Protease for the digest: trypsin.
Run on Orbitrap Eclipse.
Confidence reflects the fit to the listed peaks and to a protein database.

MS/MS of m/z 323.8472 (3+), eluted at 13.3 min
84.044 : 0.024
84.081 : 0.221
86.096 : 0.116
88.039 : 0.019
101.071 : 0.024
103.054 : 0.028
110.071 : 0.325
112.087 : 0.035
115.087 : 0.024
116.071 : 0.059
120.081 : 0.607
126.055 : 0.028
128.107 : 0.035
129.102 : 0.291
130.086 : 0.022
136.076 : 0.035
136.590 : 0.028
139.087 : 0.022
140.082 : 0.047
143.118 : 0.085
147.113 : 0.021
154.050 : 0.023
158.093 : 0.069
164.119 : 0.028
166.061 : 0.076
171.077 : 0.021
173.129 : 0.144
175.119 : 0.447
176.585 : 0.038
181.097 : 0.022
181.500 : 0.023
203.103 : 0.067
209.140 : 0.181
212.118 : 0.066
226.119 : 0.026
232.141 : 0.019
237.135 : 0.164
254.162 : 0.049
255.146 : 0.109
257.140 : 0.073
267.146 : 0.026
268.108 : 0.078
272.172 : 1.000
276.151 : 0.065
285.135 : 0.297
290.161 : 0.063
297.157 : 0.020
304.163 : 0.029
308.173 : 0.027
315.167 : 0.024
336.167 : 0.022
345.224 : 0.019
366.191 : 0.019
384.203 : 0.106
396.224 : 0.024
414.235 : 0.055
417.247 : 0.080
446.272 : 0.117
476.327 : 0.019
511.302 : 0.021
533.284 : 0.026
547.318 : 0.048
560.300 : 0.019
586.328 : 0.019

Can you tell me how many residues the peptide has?
8 residues long.

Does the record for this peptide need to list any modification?
Modifications to report: none.

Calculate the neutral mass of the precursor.
That works out to 968.520 Da: (m/z − 1.00728) × 3.

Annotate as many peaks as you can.
* 84.081 = imm. K-NH3
* 88.039 = imm. D
* 110.071 = imm. H
* 112.087 = imm. R-NH3
* 120.081 = imm. F
* 136.590 = y2 2+
* 158.093 = y1-NH3
* 175.119 = y1
* 209.140 = int HV-CO
* 237.135 = int HV
* 254.162 = y2-H2O
* 255.146 = y2-NH3
* 257.140 = a2
* 272.172 = y2
* 285.135 = b2
* 308.173 = int HVA
* 315.167 = int AKD
* 366.191 = b3-H2O
* 384.203 = b3
* 414.235 = int VAKD
* 586.328 = y5

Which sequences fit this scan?
FHVAKDPR
ID confidence: 85%
Lower-ranked matches: another sequence or form (15%)

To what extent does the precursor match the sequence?
theoretical_mz=323.8470; error=+0.6 ppm.

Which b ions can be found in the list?
b2 and b3.